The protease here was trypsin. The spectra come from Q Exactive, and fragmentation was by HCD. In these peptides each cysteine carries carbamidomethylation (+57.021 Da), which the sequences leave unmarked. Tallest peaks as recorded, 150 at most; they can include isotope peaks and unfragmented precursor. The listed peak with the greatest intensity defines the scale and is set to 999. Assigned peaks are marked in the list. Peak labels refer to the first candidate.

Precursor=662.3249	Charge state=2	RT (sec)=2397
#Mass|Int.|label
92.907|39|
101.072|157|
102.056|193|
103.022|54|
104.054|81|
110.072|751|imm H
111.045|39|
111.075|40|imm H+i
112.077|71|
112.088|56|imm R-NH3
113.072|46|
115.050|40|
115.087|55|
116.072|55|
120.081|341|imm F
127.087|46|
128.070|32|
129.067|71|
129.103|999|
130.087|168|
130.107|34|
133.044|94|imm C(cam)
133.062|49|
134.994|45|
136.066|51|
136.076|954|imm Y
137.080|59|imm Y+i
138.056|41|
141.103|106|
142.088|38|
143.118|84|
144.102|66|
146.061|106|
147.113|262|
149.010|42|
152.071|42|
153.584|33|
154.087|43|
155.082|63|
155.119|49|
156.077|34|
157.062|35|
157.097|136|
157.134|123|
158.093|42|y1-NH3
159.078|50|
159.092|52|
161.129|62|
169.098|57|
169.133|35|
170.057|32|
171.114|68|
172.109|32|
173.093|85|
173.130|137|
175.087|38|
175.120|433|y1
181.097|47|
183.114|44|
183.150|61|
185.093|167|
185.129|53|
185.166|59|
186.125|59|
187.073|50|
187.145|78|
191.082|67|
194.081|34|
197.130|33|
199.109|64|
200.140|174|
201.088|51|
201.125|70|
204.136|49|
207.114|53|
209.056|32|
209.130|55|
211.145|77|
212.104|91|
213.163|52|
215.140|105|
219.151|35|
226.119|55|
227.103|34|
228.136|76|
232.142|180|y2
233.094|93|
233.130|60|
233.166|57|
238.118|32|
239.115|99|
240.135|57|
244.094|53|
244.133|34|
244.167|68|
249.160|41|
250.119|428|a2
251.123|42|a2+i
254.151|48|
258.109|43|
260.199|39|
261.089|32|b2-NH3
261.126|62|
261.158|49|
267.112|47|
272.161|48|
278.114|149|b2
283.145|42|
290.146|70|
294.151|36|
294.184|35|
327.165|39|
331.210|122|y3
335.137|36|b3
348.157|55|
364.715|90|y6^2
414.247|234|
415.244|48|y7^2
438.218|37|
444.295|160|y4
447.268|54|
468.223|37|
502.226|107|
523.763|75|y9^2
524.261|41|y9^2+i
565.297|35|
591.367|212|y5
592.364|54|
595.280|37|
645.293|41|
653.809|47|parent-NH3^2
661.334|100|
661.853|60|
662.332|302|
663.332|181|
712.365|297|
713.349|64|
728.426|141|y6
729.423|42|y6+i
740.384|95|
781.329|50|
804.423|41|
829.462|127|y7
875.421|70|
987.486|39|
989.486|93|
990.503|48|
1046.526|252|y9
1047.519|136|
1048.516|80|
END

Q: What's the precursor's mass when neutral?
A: Applying (m/z − 1.00728) × 2 yields 1322.635 Da.

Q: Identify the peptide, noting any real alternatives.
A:
1) NYGCTHFIVGR (prob. 0.90)

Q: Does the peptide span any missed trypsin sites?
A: Count: 0.

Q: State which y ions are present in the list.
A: y1, y2, y3, y4, y5, y6, y7 and y9.

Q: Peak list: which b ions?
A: b2 and b3.

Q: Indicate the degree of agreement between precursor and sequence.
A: Error +12.3 ppm vs. calculated m/z 662.3168.